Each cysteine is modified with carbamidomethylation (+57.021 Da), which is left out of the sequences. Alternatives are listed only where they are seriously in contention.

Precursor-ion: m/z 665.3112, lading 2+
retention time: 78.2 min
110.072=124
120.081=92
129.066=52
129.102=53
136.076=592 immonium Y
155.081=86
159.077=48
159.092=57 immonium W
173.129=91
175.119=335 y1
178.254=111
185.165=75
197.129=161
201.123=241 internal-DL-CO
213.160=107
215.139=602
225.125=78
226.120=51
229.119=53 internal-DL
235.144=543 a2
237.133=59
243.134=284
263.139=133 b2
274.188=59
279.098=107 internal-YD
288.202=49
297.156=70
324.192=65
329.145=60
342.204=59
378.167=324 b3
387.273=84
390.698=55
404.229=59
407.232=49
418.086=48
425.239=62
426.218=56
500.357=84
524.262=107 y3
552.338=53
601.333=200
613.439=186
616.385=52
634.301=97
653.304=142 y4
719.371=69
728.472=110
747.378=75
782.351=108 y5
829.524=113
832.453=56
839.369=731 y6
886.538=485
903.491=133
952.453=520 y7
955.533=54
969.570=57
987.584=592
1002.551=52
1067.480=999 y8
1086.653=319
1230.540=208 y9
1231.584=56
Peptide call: VYDLGEEWYR
Certainty: 0.99
Mods: none
Formula: C62H84N14O19
Calculated mass: 1328.6037 Da
Intensity explained: 48%
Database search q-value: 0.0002
Observed mass: 1328.608 Da
Cleavage: one end was not made by the enzyme

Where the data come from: The sample material stems from Moorella thermoacetica ATCC 39073. Peptides were produced with trypsin as the protease. Mass spectrometer Orbitrap Fusion Lumos, fragmentation HCD.